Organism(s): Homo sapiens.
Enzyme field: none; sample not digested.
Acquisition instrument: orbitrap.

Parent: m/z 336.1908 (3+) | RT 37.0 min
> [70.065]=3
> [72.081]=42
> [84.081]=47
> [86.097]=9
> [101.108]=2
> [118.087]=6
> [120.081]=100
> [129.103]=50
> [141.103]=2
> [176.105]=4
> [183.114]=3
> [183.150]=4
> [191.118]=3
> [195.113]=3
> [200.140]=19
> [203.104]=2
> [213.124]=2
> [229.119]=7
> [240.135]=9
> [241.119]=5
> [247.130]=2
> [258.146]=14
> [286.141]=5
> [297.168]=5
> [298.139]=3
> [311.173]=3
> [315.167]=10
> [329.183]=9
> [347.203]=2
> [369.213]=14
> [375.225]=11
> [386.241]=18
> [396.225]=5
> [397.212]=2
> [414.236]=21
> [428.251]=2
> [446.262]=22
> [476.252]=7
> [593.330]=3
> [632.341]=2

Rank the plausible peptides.
KEGVFAKEV
Confidence: 99%

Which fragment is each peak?
y1+: 118.09
y2+: 247.13
y3+: 375.23
y4+: 446.26
y5+: 593.33
y5++: 297.17
b2+: 258.15
b3+: 315.17
b4+: 414.24
b6+: 632.34
y2-H2O+: 229.12
y4-H2O+: 428.25
b2-H2O+: 240.14
b2-NH3+: 241.12
b3-NH3+: 298.14
b4-H2O+: 396.23
b4-NH3+: 397.21
a1+: 101.11
a4+: 386.24
internal-AK: 200.14
internal-EGV: 286.14
internal-AKE-H2O: 311.17
internal-AKE: 329.18
internal-FAKE: 476.25
Imm-V: 72.08
Imm-K-NH3: 84.08
Imm-F: 120.08